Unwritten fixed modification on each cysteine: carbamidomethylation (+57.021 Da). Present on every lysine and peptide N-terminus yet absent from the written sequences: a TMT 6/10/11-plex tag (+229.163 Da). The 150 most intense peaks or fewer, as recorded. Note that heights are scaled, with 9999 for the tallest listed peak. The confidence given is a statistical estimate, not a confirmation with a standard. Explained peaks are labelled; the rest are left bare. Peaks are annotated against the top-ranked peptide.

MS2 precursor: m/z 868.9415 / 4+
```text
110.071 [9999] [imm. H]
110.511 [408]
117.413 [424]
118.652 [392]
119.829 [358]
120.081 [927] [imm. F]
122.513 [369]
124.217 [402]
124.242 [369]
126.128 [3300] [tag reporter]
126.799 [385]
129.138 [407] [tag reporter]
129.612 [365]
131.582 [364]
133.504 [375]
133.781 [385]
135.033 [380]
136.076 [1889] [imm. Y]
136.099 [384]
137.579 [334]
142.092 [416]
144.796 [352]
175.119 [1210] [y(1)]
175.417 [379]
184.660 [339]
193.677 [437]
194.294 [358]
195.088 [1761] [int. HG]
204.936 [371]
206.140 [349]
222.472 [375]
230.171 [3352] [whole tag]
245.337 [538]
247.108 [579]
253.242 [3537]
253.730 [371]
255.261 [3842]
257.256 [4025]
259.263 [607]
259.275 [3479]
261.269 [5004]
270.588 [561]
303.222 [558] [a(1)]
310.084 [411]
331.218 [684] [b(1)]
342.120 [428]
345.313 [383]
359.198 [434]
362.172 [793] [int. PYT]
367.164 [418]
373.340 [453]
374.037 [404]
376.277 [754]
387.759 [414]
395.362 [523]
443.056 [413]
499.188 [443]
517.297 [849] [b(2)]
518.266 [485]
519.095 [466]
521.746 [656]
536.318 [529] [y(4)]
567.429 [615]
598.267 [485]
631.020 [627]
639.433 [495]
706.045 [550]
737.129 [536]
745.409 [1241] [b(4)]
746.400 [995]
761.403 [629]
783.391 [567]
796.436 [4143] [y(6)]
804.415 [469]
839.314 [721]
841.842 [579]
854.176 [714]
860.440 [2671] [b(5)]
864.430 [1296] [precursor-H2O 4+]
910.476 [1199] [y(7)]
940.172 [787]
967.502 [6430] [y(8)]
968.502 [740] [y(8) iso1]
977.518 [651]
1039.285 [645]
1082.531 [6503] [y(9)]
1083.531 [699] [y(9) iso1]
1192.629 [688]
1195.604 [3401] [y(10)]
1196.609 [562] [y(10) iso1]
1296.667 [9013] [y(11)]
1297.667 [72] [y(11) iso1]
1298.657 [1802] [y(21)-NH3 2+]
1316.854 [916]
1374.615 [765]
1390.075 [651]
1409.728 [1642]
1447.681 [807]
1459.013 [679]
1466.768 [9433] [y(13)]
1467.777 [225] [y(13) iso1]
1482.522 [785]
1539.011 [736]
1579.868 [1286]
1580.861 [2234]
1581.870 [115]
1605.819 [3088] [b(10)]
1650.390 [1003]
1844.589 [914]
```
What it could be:
1) TWLDDKEGSDYTHGITLDGNPYTFLR [firm, 99%]
Theoretical neutral mass: 3471.7352 Da | Bonds covered: 14 of 25 | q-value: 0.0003 | Protein match: Profilin (MGAL_10B057061, A0A8B6CHE6) | Protein positions: 51-76 | Species: Mytilus galloprovincialis | Precursor neutral mass: 3471.737 Da | Order taken from the database: L3-D4, K6-D10, Y11-H13, G14-I15, P21-Y22, T23-L25

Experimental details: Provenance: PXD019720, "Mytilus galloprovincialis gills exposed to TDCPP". Species of origin: Mytilus galloprovincialis. Experimental condition: run type: fraction series; material: gills; mixed conditions: control, solvent control (acetone) and TDCPP 10 µg/L at 7 and 28 days; extract: high pH reversed-phase peptide fraction; fraction: fraction 6. Proteins were subjected to digestion with trypsin. Run on LTQ Orbitrap Elite.